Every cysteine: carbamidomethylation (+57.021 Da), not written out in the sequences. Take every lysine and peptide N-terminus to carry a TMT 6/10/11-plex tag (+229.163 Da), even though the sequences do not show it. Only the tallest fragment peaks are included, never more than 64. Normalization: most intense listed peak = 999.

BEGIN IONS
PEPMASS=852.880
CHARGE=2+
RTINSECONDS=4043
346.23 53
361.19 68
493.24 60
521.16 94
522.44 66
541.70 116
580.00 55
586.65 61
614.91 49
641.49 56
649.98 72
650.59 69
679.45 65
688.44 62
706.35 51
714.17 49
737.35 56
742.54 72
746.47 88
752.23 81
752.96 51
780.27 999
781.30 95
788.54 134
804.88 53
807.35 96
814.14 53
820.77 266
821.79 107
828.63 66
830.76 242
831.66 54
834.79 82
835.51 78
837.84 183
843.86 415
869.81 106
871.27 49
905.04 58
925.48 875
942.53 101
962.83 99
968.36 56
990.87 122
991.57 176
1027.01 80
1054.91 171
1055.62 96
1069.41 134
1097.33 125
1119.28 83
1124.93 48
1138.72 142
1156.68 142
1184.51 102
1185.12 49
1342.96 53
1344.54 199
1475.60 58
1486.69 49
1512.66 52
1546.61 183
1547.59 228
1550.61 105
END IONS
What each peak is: 737.35 -> y6, 925.48 -> y8 +ST, 1097.33 -> y10 +GD, 1184.51 -> y11 +S, 1344.54 -> y12 +C, 361.19 -> b1 +M, 521.16 -> b2 +C, 780.27 -> b5 +SGD, 968.36 -> b7 +ST, 1069.41 -> b8 +T, 346.23 -> y3-NH3, 1512.66 -> b12-H2O, 493.24 -> a2, 752.23 -> a5, 843.86 -> p-H2O²⁺, 781.30 -> b5 13C
Leading candidate: MCSGDSTTSWSTR
Est. probability: 0.99
Formula: C65[13C]4H110N19[15N]O26S2
Intensity explained: 43%
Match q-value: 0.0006
Source protein: Uncharacterized protein (PAPYR_8033, A0ABQ8UBH6)
Taxon: Paratrimastix pyriformis
Precursor neutral mass: 1703.745 Da
Order taken from the database: G4-D5, S6-T7, S9-R13

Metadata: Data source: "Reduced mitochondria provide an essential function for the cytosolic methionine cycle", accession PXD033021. Origin (species): Paratrimastix pyriformis. Sample details: material: cells; tmt channels: differential centrifugation subcellular fractions (LOPIT). The proteins were cleaved with trypsin. The instrument in this experiment was Orbitrap Fusion; ions were fragmented by CID. Fragment tolerance: 0.5 m/z.